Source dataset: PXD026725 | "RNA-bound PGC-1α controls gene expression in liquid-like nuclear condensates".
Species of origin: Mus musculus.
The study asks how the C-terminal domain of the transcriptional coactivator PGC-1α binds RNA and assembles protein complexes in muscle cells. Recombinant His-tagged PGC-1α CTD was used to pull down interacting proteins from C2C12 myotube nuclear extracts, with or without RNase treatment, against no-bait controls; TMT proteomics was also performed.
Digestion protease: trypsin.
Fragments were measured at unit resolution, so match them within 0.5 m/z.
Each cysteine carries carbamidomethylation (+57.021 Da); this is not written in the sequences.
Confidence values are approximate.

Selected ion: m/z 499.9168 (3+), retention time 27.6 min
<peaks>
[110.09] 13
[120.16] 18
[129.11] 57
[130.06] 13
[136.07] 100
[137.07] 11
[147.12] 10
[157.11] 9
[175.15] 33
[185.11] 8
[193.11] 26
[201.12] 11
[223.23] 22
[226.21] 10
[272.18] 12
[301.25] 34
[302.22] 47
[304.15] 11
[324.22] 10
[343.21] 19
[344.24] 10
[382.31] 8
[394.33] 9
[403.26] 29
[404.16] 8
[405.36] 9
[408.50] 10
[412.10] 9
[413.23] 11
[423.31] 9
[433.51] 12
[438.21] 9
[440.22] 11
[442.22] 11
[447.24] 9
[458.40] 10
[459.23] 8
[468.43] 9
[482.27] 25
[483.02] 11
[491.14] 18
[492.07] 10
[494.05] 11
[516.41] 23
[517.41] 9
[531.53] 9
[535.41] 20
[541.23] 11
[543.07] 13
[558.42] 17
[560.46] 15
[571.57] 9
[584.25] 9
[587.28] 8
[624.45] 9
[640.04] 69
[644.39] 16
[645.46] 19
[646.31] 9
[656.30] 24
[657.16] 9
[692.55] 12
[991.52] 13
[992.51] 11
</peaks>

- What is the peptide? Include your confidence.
  YSKKDACELVER [0.99]

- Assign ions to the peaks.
  136.07: imm. Y; 175.15: y1; 223.23: a2; 304.15: y2; 403.26: y3; 404.16: y3 13C; 494.05: parent-H2O+++; 516.41: y4; 517.41: y4 13C; 560.46: y9++; 624.45: y10++; 645.46: y5; 646.31: y5 13C; 991.52: y8; 992.51: y8 13C

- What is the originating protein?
  Translation machinery-associated protein 16 (Tma16, Q9CR02), residues 69 to 80.